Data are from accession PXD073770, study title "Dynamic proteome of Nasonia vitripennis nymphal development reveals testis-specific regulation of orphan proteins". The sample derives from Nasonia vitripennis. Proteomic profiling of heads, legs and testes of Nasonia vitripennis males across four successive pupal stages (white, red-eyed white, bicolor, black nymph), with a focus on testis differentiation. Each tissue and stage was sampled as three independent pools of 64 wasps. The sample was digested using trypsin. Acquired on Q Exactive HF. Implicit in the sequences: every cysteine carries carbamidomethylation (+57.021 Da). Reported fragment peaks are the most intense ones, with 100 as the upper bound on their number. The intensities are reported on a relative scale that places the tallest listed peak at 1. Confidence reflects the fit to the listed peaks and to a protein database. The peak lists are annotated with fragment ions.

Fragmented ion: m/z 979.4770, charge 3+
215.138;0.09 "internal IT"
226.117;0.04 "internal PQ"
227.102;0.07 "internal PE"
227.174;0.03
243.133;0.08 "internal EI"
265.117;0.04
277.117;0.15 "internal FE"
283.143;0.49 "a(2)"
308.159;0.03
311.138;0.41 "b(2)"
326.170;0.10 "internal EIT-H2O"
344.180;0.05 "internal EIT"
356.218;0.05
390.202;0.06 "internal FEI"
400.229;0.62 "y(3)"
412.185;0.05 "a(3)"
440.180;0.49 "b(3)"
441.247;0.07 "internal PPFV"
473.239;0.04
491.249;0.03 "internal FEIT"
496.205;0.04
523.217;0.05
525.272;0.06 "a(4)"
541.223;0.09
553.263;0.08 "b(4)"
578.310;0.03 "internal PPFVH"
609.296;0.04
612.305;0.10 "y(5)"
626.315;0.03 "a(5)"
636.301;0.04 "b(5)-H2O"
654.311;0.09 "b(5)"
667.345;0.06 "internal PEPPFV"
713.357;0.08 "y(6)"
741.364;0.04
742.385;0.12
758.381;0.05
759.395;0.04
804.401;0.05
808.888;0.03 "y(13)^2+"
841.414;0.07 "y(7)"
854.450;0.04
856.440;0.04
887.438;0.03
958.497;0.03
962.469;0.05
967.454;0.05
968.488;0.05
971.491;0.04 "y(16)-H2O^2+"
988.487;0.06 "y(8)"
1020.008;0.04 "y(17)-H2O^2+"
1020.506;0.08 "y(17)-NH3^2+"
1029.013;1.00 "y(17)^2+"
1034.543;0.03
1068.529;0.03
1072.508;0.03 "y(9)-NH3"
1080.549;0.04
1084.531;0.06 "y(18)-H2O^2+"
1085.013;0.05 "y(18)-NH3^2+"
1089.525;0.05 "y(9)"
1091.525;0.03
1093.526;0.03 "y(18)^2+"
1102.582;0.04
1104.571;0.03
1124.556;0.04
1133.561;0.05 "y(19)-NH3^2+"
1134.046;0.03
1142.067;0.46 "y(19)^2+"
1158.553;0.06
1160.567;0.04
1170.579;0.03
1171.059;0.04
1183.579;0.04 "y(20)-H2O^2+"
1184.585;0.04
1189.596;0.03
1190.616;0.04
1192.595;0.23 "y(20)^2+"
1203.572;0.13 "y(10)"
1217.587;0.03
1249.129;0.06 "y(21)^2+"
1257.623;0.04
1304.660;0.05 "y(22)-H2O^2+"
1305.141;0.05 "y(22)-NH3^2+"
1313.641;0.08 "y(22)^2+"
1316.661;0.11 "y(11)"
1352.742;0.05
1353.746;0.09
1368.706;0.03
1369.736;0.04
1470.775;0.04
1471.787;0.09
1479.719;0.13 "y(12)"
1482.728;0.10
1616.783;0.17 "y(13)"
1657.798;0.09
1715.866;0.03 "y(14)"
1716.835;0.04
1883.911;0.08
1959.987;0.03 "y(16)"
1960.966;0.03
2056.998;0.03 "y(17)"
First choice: YFEITPEPPFVHYINTFQTPDPQR 99%
Modifications: none
Elemental formula: C139H194N32O39
Precursor mass error: -3.0 ppm
Matched intensity: 74%
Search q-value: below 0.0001
From protein: Coronin (100121211, A0A7M7QSN5)
Protein positions: 291-314
Organism: Nasonia vitripennis
Measured neutral mass: 2935.409 Da
Stretches of unproven order: Y1-F2, P9-F10, P20-D21, P22-R24